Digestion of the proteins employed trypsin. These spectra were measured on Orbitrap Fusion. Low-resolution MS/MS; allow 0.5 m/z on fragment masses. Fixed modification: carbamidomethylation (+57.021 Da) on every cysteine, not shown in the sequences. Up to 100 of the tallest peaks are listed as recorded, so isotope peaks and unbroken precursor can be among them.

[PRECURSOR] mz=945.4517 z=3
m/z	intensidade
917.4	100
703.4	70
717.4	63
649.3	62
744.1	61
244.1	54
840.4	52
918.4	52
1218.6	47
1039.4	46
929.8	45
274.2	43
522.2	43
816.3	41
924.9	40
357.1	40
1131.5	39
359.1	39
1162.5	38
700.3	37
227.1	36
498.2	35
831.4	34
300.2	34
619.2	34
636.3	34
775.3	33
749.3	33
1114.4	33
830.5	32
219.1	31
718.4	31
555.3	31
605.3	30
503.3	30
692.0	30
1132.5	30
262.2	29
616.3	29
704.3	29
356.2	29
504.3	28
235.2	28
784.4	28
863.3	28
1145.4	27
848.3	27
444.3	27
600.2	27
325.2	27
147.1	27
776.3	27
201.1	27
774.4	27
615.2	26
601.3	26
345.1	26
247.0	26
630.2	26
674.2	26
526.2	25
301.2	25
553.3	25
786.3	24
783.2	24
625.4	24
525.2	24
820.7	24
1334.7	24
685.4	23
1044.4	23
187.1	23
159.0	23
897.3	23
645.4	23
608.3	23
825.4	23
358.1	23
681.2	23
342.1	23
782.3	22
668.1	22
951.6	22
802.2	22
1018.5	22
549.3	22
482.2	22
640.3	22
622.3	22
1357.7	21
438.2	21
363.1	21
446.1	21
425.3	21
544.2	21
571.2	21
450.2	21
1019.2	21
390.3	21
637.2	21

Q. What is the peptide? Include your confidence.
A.
1. DKNDYFNFTLDQDSDVSLTLDQLK (0.99)

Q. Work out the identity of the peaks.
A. [(147.1, "y1"), (244.1, "b2"), (503.3, "y4"), (616.3, "y5"), (636.3, "b5"), (717.4, "y6"), (718.4, "y6 isotope"), (783.2, "b6"), (830.5, "y7"), (897.3, "b7"), (917.4, "y8"), (918.4, "y8 isotope"), (1044.4, "b8"), (1131.5, "y10"), (1132.5, "y10 isotope"), (1218.6, "y11")]

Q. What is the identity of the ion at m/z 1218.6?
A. m/z 1218.6 corresponds to y11, i.e. the last 11 residues (SDVSLTLDQLK), charge 1+.

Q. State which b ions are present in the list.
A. b2, b5, b6, b7 and b8.

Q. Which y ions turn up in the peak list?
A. y1, y4, y5, y6, y7, y8, y10 and y11.

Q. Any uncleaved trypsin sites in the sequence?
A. 1 missed: after K2.